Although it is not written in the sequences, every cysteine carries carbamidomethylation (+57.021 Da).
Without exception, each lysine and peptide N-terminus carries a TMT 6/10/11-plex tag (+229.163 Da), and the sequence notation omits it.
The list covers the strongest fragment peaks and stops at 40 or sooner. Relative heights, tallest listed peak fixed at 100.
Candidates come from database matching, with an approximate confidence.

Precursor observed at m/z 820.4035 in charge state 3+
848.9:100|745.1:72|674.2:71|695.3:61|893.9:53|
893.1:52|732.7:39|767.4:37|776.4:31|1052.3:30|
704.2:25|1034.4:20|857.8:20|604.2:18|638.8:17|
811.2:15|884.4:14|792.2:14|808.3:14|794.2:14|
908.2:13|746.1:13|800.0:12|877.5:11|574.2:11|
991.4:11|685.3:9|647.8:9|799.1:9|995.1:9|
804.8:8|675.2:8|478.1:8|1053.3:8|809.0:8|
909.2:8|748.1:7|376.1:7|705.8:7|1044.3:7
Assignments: y4 (478.1) | y11-H2O++ (574.2) | b8++ (604.2) | b9++ (647.8) | y6 (674.2) | y6 iso1 (675.2) | b10-H2O++ (695.3) | b4 (704.2) | b11++ (732.7) | y7 (745.1) | y7 iso1 (746.1) | b12-H2O++ (767.4) | b12++ (776.4) | b13-H2O++ (848.9) | b13++ (857.8) | b14-H2O++ (884.4) | b14++ (893.9) | y8 (908.2) | y8 iso1 (909.2) | b16++ (991.4) | b7 (1044.3) | y10 (1052.3) | y10 iso1 (1053.3)
First choice: TLMEPDQYSLGSYAPVSESR [highly likely, 90%]
Monoisotopic mass: 2458.1889 Da; Error: -0.1 ppm; Backbone bonds with an ion: 10 of 19; Source protein: Rap guanine nucleotide exchange factor 2 (Rapgef2, Q8CHG7); Residues: 1192-1211; Protein's organism: Mus musculus; Measured neutral mass: 2458.189 Da; Order not shown by the fragments: T1-E4, P5-Q7, P15-V16, S17-R20

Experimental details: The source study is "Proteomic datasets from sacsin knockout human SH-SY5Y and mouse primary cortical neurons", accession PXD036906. Sample: Mus musculus. The proteins underwent trypsin digestion. How were the ions fragmented? By CID. Expect fragment mass errors of up to 0.5 m/z.